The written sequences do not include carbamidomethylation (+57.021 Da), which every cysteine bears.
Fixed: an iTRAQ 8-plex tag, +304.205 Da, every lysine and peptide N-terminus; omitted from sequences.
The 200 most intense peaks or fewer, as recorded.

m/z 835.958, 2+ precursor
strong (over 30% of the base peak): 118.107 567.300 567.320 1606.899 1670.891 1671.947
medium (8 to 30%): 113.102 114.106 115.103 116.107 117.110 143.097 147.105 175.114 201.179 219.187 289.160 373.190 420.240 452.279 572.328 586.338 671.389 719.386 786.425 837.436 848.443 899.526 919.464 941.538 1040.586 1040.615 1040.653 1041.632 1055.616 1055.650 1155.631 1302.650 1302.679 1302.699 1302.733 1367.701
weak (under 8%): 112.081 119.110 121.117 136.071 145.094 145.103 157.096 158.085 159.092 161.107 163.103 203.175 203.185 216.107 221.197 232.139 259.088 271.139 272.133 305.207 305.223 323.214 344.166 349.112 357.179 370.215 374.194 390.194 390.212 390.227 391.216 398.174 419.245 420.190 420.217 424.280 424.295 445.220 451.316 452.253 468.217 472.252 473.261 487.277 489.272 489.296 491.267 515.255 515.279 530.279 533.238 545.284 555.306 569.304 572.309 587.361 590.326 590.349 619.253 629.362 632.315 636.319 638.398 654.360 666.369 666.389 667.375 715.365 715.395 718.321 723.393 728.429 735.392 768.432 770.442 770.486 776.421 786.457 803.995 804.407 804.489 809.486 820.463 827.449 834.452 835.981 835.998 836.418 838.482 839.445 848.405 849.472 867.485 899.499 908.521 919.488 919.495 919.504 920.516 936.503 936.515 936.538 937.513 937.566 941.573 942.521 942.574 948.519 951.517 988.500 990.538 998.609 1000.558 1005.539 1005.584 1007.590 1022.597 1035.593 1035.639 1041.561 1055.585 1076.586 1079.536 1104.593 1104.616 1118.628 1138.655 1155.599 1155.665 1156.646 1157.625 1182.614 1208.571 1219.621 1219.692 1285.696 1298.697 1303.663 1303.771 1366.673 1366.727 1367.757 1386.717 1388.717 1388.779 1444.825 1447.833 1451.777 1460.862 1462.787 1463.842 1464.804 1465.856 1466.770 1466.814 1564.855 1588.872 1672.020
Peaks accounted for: 113.102 (tag reporter) | 114.106 (tag reporter) | 115.103 (tag reporter) | 116.107 (tag reporter) | 117.110 (tag reporter) | 118.107 (tag reporter) | 119.110 (tag reporter) | 121.117 (tag reporter) | 232.139 (y2+) | 272.133 (y3-NH3+) | 289.160 (y3+) | 373.190 (y4-NH3+) | 390.212 (y4+) | 424.280 (a1+) | 452.279 (b1+) | 472.252 (y5-NH3+) | 489.272 (y5+) | 567.300 (b2+) | 572.309 (y6-CH4SO+) | 636.319 (y6+) | 666.389 (b3+) | 723.393 (b4+) | 735.392 (y7+) | 770.442 (y8-CH4SO+) | 919.464 (b6-NH3+) | 936.503 (b6+) | 937.513 (b6+ isotope) | 988.500 (y10-NH3+) | 1035.593 (b7+) | 1104.593 (y11+) | 1155.599 (y12-CH4SO+) | 1182.614 (b8+) | 1219.621 (y12+)
Sequence: FDVGNVVM[+15.9949]VTGGR (high)
Mods: oxidation on M8
Monoisotopic mass: 1669.8764 Da
Explained intensity: 22%
Bonds covered: 10 of 12
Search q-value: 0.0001
Precursor neutral mass: 1669.901 Da

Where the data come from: The sample comes from Arachis hypogaea. Recorded for this sample: run type: fraction series; material: shell; extract: high-pH reversed-phase peptide fraction; itraq channels: mixed treatment conditions. Proteolysis was carried out with trypsin. Mass spectrometer: TripleTOF 5600.